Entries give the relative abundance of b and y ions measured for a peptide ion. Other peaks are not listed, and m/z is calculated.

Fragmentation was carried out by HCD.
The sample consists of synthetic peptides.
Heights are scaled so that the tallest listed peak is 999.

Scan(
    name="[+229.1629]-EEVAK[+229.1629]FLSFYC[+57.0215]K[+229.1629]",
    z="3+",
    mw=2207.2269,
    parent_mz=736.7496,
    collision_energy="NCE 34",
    m_z=[359.213, 376.276, 488.255, 508.313, 536.306, 581.847, 587.324, 638.389, 681.905, 699.370, 755.440, 811.462, 836.971, 846.438, 860.997, 925.518, 933.470],
    relInt=[166, 166, 333, 500, 333, 666, 166, 999, 500, 500, 333, 166, 166, 333, 166, 166, 500],
    annotation=["b1", "y1", "b2", "b5^2+", "y2", "b6^2+", "b3", "b7^2+", "b8^2+", "y3", "b9^2+", "y9^2+", "b10^2+", "y4", "y10^2+", "y11^2+", "y5"]
)

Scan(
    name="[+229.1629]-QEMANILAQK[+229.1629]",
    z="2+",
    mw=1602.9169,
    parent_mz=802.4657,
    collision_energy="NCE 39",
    m_z=[358.229, 376.276, 458.295, 487.271, 504.334, 575.371, 618.312, 688.456, 689.349, 801.540, 803.392, 915.582, 916.476, 986.620, 1029.560, 1100.597, 1117.660, 1228.656, 1246.703],
    relInt=[559, 909, 50, 739, 450, 629, 500, 460, 320, 130, 999, 130, 519, 100, 310, 170, 120, 70, 110],
    annotation=["b1", "y1", "y6^2+", "b2", "y2", "y3", "b3", "y4", "b4", "y5", "b5", "y6", "b6", "y7", "b7", "b8", "y8", "b9", "y9"]
)

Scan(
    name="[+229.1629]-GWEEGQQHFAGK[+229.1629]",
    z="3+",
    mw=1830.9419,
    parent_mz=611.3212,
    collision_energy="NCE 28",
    m_z=[376.276, 394.734, 433.297, 473.271, 504.334, 551.304, 591.281, 602.314, 615.825, 651.403, 664.815, 700.333, 728.844, 731.356, 773.386, 916.436, 1044.495],
    relInt=[50, 420, 390, 30, 979, 170, 999, 140, 80, 909, 569, 300, 30, 210, 20, 210, 460],
    annotation=["y1", "y5^2+", "y2", "b2", "y3", "y8^2+", "b8^2+", "b3", "y9^2+", "y4", "b9^2+", "b10^2+", "b11^2+", "b4", "y11^2+", "b6", "b7"]
)

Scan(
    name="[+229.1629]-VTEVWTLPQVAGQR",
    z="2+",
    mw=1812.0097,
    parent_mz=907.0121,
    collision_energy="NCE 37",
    m_z=[175.119, 303.178, 329.239, 360.199, 430.286, 431.236, 530.305, 559.329, 658.397, 755.416, 844.477, 868.500, 945.524, 969.548, 1058.608, 1155.627, 1254.695, 1283.720, 1382.788, 1383.738, 1484.786, 1638.905],
    relInt=[326, 41, 734, 102, 296, 133, 82, 999, 612, 571, 245, 184, 296, 255, 173, 377, 204, 20, 10, 112, 326, 41],
    annotation=["y1", "y2", "b1", "y3", "b2", "y4", "y5", "b3", "b4", "y7", "b5", "y8", "b6", "y9", "b7", "y10", "y11", "b9", "b10", "y12", "y13", "b13"]
)

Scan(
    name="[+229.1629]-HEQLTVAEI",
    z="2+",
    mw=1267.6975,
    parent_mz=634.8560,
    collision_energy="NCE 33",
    m_z=[132.102, 261.145, 367.229, 369.211, 419.735, 469.269, 496.272, 504.787, 569.309, 624.330, 737.414, 838.462, 937.530, 1008.568, 1137.610],
    relInt=[131, 79, 105, 552, 999, 368, 184, 368, 79, 289, 263, 447, 237, 263, 53],
    annotation=["y1", "y2", "b1", "b4^2+", "b5^2+", "b6^2+", "b2", "b7^2+", "b8^2+", "b3", "b4", "b5", "b6", "b7", "b8"]
)

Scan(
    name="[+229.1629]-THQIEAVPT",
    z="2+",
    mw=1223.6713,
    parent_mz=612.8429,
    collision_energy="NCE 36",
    m_z=[217.118, 316.187, 331.218, 355.213, 419.735, 455.253, 468.277, 553.314, 596.335, 709.419, 838.462, 909.499, 1008.568],
    relInt=[999, 20, 60, 270, 699, 310, 400, 10, 480, 140, 430, 470, 100],
    annotation=["y2", "y3", "b1", "b4^2+", "b5^2+", "b6^2+", "b2", "b8^2+", "b3", "b4", "b5", "b6", "b7"]
)

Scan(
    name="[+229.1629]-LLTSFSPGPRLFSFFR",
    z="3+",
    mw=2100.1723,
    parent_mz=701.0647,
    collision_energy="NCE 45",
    m_z=[175.119, 322.187, 343.254, 456.338, 469.256, 535.301, 556.288, 557.386, 612.338, 643.377, 644.418, 655.854, 699.919, 703.356, 729.388, 772.904, 791.486, 816.440, 816.969, 823.428, 878.518, 879.970, 964.038, 972.541, 1032.593, 1129.646, 1223.668],
    relInt=[999, 130, 839, 539, 80, 20, 190, 529, 120, 80, 699, 30, 10, 340, 20, 30, 210, 320, 40, 50, 240, 50, 20, 80, 60, 10, 40],
    annotation=["y1", "y2", "b1", "b2", "y3", "y8^2+", "y4", "b3", "y10^2+", "b10^2+", "b4", "y11^2+", "b11^2+", "y5", "y12^2+", "y13^2+", "b5", "y6", "b13^2+", "y14^2+", "b6", "y15^2+", "b15^2+", "y7", "b8", "b9", "y10"]
)

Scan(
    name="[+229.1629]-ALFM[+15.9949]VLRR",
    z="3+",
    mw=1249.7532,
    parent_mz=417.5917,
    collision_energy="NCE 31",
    m_z=[166.114, 175.119, 222.656, 272.190, 301.207, 331.220, 345.708, 414.291, 419.242, 444.304, 475.784, 538.828, 543.373, 561.360, 708.395, 807.464],
    relInt=[20, 699, 70, 140, 290, 70, 20, 999, 20, 190, 20, 90, 90, 829, 110, 30],
    annotation=["y2^2+", "y1", "y3^2+", "y4^2+", "b1", "y2", "y5^2+", "b2", "y6^2+", "y3", "y7^2+", "b7^2+", "y4", "b3", "b4", "b5"]
)

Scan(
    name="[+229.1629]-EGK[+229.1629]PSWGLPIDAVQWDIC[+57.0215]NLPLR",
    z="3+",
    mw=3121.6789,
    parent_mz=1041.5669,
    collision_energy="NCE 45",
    m_z=[175.119, 359.213, 385.256, 387.250, 416.234, 479.292, 498.340, 572.332, 600.843, 612.383, 657.385, 705.911, 762.453, 772.413, 773.492, 819.966, 855.485, 870.545, 885.497, 957.577, 1000.524, 1143.656, 1186.604, 1200.678, 1313.762, 1314.662, 1413.731, 1484.768, 1599.795, 1809.932],
    relInt=[390, 230, 310, 190, 130, 210, 180, 220, 999, 120, 400, 70, 50, 180, 440, 250, 80, 50, 859, 130, 220, 70, 180, 250, 110, 170, 70, 180, 70, 80],
    annotation=["y1", "b1", "y3", "b3^2+", "b2", "b5^2+", "y4", "b6^2+", "b7^2+", "y5", "b8^2+", "b9^2+", "b10^2+", "y6", "b3", "b11^2+", "b12^2+", "b4", "y7", "b5", "y8", "b6", "y9", "b7", "b8", "y10", "y11", "y12", "y13", "y15"]
)

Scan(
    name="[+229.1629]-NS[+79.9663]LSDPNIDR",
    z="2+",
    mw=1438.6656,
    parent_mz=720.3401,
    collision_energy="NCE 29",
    m_z=[175.119, 290.146, 344.213, 403.230, 511.211, 614.326, 711.328, 816.385, 826.355, 929.469, 1265.561],
    relInt=[180, 20, 70, 10, 40, 999, 100, 20, 240, 50, 10],
    annotation=["y1", "y2", "b1", "y3", "b2", "y5", "b4", "y7", "b5", "y8", "b9"]
)

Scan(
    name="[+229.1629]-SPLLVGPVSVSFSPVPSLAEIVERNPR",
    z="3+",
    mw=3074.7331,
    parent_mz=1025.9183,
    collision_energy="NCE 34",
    m_z=[175.119, 271.662, 272.172, 317.202, 386.215, 442.259, 506.780, 527.339, 542.316, 598.841, 640.423, 671.358, 690.883, 739.492, 788.944, 796.513, 832.460, 883.511, 905.994, 949.510, 992.634, 999.044, 1012.553, 1042.560, 1079.666, 1083.591, 1140.621, 1169.132, 1178.735, 1218.666, 1265.767, 1275.208, 1331.750, 1380.276, 1380.759, 1402.792, 1412.835, 1451.318, 1499.867, 1576.881, 1663.913, 1695.988, 1810.981, 1898.013],
    relInt=[70, 140, 140, 460, 60, 100, 20, 250, 110, 20, 579, 30, 220, 669, 160, 380, 110, 40, 70, 110, 110, 50, 30, 100, 80, 40, 240, 649, 50, 350, 70, 170, 50, 480, 999, 40, 40, 30, 80, 110, 50, 30, 20, 30],
    annotation=["y1", "y4^2+", "y2", "b1", "y3", "y7^2+", "y8^2+", "b3", "y4", "y10^2+", "b4", "y5", "y12^2+", "b5", "y14^2+", "b6", "y15^2+", "y7", "y16^2+", "y17^2+", "b8", "y18^2+", "y8", "y19^2+", "b9", "y9", "y21^2+", "y22^2+", "b10", "y23^2+", "b11", "y24^2+", "y25^2+", "y26^2+", "y12", "b25^2+", "b12", "b26^2+", "b13", "y14", "y15", "b15", "y16", "y17"]
)

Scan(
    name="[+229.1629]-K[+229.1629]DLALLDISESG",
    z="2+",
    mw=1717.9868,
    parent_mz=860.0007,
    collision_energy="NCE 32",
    m_z=[163.071, 292.114, 379.146, 556.876, 614.389, 670.931, 702.455, 714.447, 778.969, 815.539, 822.485, 886.576, 999.660, 1112.744, 1227.771, 1340.855],
    relInt=[20, 10, 10, 140, 999, 280, 40, 220, 210, 10, 90, 40, 40, 30, 70, 20],
    annotation=["y2", "y3", "y4", "b6^2+", "b7^2+", "b8^2+", "b2", "b9^2+", "b10^2+", "b3", "b11^2+", "b4", "b5", "b6", "b7", "b8"]
)

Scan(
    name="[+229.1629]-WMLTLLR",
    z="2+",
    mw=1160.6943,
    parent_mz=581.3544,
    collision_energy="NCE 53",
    m_z=[175.119, 288.203, 401.287, 416.250, 502.335, 547.290, 615.419, 660.374, 746.459, 761.422],
    relInt=[999, 120, 50, 769, 40, 909, 40, 340, 30, 100],
    annotation=["y1", "y2", "y3", "b1", "y4", "b2", "y5", "b3", "y6", "b4"]
)

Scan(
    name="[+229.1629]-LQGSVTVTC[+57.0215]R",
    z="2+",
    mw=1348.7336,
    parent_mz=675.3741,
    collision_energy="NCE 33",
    m_z=[175.119, 335.150, 343.254, 436.197, 471.313, 528.334, 535.266, 615.366, 636.313, 714.435, 735.382, 815.482, 822.414, 879.435, 914.551, 1007.494, 1015.599, 1175.629],
    relInt=[579, 120, 999, 130, 440, 130, 80, 250, 130, 320, 60, 420, 80, 330, 240, 480, 140, 90],
    annotation=["y1", "y2", "b1", "y3", "b2", "b3", "y4", "b4", "y5", "b5", "y6", "b6", "y7", "y8", "b7", "y9", "b8", "b9"]
)